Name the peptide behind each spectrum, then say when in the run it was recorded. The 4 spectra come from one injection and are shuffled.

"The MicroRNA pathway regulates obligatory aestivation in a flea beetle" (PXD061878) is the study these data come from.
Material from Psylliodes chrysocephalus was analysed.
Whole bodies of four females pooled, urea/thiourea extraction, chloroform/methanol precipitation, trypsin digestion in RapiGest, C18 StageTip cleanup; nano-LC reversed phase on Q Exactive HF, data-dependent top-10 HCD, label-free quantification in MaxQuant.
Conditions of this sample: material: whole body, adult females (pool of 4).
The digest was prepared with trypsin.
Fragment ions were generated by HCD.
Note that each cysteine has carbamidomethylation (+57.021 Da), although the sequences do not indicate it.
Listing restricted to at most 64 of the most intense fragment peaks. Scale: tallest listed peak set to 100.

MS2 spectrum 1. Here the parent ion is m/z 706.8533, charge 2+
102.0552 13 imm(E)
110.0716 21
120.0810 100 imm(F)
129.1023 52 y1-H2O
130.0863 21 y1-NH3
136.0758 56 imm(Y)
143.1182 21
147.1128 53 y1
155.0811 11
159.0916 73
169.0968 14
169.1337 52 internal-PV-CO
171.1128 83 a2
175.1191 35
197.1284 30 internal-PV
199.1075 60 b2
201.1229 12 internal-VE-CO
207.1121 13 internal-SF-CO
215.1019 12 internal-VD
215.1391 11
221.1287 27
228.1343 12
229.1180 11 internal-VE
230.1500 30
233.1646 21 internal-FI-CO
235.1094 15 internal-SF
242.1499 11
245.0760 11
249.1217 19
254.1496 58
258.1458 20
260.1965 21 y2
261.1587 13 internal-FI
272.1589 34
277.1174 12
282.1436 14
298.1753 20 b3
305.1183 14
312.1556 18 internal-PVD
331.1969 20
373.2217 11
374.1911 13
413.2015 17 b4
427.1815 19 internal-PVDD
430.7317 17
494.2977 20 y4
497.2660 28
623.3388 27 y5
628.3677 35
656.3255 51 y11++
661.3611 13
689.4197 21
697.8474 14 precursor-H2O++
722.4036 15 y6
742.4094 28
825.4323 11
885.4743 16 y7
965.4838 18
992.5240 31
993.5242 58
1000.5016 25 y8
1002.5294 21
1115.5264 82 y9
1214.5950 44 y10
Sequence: TPVDDYVESFIK
Estimated confidence: confident, 99%
Eluted at 65.3 min

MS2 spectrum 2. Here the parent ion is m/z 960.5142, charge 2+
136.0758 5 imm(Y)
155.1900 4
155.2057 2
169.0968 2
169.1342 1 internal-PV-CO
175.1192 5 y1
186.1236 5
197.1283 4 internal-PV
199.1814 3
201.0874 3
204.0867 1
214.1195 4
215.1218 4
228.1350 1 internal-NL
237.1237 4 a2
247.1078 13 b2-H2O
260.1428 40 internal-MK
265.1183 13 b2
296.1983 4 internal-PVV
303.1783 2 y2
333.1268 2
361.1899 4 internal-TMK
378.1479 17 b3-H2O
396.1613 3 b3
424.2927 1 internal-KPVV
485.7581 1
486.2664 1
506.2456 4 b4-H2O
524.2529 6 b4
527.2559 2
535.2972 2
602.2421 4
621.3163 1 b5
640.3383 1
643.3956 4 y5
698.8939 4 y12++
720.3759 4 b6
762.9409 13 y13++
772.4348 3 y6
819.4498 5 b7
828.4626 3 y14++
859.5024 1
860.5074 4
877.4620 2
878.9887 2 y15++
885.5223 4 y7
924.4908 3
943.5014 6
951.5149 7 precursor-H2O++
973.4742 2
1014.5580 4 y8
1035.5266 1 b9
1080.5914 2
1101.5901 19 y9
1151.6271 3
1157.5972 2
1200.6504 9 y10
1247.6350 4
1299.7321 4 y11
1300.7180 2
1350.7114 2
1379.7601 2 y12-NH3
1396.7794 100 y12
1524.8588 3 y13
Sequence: YTMKPVVSELENLLQR
Estimated confidence: confident, 99%
Eluted at 67.3 min

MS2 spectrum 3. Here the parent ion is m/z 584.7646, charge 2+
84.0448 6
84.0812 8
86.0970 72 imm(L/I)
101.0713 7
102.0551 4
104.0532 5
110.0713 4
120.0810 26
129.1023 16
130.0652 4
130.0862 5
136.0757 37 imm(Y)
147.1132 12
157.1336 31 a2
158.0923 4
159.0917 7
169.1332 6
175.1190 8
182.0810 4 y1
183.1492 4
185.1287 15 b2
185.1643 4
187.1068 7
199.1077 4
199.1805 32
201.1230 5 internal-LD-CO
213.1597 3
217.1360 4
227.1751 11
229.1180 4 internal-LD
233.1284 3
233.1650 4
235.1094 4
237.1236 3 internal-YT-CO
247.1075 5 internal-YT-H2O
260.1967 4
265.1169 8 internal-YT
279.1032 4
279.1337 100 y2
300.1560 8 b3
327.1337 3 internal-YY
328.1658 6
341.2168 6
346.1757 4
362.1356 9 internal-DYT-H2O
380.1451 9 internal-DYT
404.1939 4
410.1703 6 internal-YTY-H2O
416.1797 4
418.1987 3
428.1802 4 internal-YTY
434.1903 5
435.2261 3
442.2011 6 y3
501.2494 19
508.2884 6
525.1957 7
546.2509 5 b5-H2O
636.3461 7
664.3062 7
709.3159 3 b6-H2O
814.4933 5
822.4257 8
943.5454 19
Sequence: ALDYTYYPY
Estimated confidence: confident, 98%
Eluted at 60.3 min

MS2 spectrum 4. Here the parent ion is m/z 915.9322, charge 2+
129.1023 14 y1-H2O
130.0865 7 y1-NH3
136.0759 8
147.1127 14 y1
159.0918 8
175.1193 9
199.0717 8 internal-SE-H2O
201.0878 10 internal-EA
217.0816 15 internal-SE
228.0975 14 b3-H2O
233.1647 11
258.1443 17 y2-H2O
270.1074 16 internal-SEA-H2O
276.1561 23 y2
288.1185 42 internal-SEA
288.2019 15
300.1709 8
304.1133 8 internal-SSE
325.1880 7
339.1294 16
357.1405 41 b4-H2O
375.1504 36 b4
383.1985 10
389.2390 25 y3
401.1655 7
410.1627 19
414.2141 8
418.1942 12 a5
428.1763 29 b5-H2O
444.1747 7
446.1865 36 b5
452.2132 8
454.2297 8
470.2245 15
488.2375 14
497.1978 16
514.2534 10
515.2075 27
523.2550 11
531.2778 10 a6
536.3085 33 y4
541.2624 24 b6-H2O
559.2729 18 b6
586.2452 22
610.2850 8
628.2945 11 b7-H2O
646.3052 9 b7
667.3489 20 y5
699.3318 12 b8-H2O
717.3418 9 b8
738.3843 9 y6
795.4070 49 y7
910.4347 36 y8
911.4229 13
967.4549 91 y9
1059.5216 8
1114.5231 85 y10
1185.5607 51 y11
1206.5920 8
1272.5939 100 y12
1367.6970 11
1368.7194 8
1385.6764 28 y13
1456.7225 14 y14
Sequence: ASSEALSAFGN(deam)GAMFIEK
Estimated confidence: confident, 99%
Eluted at 64.6 min